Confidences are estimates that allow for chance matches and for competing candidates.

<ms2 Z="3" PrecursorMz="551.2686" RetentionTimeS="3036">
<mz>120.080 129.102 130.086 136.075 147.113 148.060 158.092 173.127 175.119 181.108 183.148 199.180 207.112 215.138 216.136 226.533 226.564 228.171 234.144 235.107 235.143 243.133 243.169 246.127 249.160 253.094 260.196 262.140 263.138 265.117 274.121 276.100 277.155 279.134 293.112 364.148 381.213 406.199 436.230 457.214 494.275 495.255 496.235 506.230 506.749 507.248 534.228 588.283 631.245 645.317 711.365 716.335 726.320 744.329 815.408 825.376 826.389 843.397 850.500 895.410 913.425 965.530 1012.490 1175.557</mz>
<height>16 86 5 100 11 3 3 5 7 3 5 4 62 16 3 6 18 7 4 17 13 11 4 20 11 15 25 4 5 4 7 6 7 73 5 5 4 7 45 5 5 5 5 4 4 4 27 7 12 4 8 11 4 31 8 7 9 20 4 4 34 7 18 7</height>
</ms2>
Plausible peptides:
1. AYELYVSDSKDFSK - 99%
Theoretical neutral mass: 1650.7777 Da | Share of listed intensity explained: 49% | Bonds covered: 11 of 13 | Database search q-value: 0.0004 | Residues the ladder does not order: A1-Y2, S9-K10
Interpreted peaks: 120.08 = immonium F; 129.10 = y1-H2O; 130.09 = y1-NH3; 136.08 = immonium Y; 147.11 = y1; 207.11 = a2; 216.14 = y2-H2O; 234.14 = y2; 235.11 = b2; 364.15 = b3; 381.21 = y3; 457.21 = y8++; 496.24 = y4; 506.75 = y9++; 507.25 = y9++ 13C; 588.28 = y10++; 711.37 = y6; 744.33 = b13-H2O++; 826.39 = b7; 895.41 = y8-H2O; 913.43 = y8; 1012.49 = y9; 1175.56 = y10

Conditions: The analysed material came from Fervidobacterium pennivorans DSM 9078. Sample conditions: strain: DSM 9078; genome: CP003260. enzyme=trypsin. Note that the instrument was Orbitrap Exploris 480.